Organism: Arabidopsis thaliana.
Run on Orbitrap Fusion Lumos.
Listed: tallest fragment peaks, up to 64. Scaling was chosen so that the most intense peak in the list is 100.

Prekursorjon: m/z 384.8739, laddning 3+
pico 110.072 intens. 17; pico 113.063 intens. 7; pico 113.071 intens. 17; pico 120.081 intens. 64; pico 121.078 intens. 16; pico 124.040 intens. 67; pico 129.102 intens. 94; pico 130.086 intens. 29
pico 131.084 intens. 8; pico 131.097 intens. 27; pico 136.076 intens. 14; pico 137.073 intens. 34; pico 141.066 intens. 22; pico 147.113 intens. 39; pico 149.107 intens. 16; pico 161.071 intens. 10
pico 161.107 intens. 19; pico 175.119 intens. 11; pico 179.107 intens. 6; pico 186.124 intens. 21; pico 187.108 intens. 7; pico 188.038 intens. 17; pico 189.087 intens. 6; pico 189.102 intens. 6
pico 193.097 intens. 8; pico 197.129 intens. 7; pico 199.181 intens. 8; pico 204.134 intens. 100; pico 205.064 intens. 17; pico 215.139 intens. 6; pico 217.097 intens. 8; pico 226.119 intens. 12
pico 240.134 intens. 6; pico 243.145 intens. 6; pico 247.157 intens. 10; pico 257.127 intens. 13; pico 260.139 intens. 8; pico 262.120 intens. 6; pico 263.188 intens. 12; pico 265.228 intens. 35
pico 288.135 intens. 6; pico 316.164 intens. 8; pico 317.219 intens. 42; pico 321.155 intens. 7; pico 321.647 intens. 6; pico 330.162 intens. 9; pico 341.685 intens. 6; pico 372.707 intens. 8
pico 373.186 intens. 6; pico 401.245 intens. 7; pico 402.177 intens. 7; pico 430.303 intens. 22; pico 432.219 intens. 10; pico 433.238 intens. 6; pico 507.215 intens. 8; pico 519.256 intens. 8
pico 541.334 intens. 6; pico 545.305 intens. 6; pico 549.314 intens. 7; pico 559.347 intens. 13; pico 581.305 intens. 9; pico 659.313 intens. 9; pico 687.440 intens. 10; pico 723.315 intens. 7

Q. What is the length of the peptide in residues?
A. It contains 10 residues.

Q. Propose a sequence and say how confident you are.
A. GM(+15.99)FNKELIGK
ID confidence: very strong
Runners-up: n/a

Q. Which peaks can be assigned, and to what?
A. 120.081 = imm. F; 129.102 = y1-H2O; 130.086 = y1-NH3; 141.066 = b2-CH4SO; 147.113 = y1; 186.124 = y2-H2O; 187.108 = y2-NH3; 204.134 = y2; 205.064 = b2; 288.135 = b3-CH4SO; 317.219 = y3; 401.245 = y7²⁺; 402.177 = b4-CH4SO; 430.303 = y4; 519.256 = int FNKE; 541.334 = y5-H2O; 559.347 = y5; 659.313 = b6-CH4SO; 687.440 = y6; 723.315 = b6

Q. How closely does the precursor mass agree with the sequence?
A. Error -0.9 ppm vs. calculated m/z 384.8742.